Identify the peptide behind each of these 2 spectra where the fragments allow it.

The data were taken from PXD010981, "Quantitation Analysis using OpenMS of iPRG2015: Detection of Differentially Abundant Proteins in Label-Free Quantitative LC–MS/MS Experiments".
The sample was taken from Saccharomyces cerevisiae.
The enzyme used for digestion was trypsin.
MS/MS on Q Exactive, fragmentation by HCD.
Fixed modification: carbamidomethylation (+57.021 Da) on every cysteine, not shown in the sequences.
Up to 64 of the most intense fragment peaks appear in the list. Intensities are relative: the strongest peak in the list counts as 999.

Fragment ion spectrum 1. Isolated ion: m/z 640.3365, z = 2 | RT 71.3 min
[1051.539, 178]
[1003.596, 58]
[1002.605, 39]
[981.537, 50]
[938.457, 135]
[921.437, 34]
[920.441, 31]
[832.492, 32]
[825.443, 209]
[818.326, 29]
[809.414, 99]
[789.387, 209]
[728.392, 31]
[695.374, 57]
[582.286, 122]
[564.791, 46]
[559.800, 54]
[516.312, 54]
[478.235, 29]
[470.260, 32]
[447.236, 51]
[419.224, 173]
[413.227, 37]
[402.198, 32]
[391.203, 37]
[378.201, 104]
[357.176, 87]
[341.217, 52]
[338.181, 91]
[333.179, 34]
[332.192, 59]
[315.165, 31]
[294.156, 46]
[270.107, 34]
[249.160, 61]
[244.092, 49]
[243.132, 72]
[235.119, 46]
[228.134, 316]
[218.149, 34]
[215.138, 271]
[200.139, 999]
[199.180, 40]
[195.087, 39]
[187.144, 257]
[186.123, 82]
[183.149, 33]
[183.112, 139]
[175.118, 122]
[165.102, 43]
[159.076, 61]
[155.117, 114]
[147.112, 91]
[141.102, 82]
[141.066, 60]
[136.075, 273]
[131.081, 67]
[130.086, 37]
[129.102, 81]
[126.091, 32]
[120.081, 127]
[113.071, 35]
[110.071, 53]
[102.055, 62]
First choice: NIIENLYSNAK selected as M+1
Certainty: probable
Also possible: TLYIPSSAWNK [outside chance]
Calculated mass: 1277.6616 Da | Cleavages seen: 9 of 10 | Measured neutral mass: 1278.658 Da (M+1 peak)
Fragment assignments for the leading candidate: 147.112 -> y1, 218.149 -> y2, 332.192 -> y3, 419.224 -> y4, 582.286 -> y5, 695.374 -> y6, 809.414 -> y7, 938.457 -> y8, 1051.539 -> y9, 228.134 -> b2, 341.217 -> b3, 470.260 -> b4, 129.102 -> y1-H2O, 130.086 -> y1-NH3, 315.165 -> y3-NH3, 402.198 -> y4-NH3, 920.441 -> y8-H2O, 921.437 -> y8-NH3, 200.139 -> a2, 215.138 -> int(IE-CO), 243.132 -> int(IE), 244.092 -> int(EN), 357.176 -> int(IEN), 102.055 -> immonium E, 136.075 -> immonium Y

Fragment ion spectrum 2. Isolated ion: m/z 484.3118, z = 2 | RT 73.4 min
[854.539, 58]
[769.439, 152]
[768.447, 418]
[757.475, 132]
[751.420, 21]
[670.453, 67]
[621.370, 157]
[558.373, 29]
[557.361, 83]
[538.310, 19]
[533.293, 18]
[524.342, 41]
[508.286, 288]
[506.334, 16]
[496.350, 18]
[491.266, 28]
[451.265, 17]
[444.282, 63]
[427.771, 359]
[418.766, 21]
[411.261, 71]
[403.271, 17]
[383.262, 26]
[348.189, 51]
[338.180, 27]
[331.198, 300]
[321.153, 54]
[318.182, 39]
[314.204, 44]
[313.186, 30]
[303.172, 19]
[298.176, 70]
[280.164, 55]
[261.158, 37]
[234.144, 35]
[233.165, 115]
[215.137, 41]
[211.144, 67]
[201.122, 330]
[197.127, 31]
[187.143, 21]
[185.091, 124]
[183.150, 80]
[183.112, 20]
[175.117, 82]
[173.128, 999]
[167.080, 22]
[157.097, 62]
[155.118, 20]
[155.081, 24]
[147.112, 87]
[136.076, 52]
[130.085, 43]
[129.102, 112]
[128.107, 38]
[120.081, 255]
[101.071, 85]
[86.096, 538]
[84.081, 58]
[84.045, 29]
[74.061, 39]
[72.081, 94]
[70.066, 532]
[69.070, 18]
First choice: IPSILLPSK
Certainty: uncertain
Also possible: IPSLLLPSK [uncertain]
Measured neutral mass: 966.609 Da
Fragment assignments for the leading candidate: 147.112 -> y1, 234.144 -> y2, 331.198 -> y3, 444.282 -> y4, 557.361 -> y5, 670.453 -> y6, 757.475 -> y7, 854.539 -> y8, 427.771 -> y8++, 211.144 -> b2, 298.176 -> b3, 411.261 -> b4, 524.342 -> b5, 129.102 -> y1-H2O, 130.085 -> y1-NH3, 313.186 -> y3-H2O, 418.766 -> y8-H2O++, 280.164 -> b3-H2O, 506.334 -> b5-H2O, 183.150 -> a2, 383.262 -> a4, 496.350 -> a5, 70.066 -> immonium P, 84.081 -> immonium K-NH3, 86.096 -> immonium L/I
Apparently also in the isolation window: TVFLGIYR, 2+, precursor 484.78. Ions: 175.117 -> y1, 201.122 -> b2, 338.180 -> y2, 348.189 -> b3, 451.265 -> y3, 508.286 -> y4, 621.370 -> y5